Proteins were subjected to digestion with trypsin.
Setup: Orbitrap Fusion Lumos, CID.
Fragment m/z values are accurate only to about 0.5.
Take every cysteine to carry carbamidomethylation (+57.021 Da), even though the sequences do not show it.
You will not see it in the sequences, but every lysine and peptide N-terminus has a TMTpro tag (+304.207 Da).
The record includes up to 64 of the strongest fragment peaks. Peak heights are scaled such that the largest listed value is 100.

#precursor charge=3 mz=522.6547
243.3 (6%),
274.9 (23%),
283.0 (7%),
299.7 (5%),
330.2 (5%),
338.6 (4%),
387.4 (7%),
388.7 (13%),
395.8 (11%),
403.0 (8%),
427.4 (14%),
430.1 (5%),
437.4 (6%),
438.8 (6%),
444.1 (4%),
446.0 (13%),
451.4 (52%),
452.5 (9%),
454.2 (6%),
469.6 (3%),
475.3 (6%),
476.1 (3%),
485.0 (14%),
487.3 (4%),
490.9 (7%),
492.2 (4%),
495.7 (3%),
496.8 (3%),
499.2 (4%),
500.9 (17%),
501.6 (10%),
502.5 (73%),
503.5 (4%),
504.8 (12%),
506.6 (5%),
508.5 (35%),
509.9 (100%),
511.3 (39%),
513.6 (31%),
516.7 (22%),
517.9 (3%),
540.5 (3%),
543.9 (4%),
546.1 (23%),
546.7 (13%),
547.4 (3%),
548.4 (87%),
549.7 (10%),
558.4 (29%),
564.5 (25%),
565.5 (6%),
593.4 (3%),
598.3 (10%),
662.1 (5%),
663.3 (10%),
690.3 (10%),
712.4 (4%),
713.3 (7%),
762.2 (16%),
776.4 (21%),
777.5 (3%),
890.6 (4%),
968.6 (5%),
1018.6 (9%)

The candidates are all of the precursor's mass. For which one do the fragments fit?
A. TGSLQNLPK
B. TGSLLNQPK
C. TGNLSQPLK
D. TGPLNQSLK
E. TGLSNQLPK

Which one? B, TGSLLNQPK. Per candidate, the matched b and y ions number 8 for A, 10 for B, 7 for C, 4 for D and 8 for E.

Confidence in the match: almost certain, 99%
Identified fragments:
274.9  y2^2
388.7  b5^2
395.8  y4^2
446.0  b6^2
451.4  y1
500.9  b7-H2O^2
509.9  b7^2
516.7  prec-H2O^3
548.4  y2
558.4  b8^2
663.3  b4
776.4  b5
777.5  b5 iso1
890.6  b6
1018.6  b7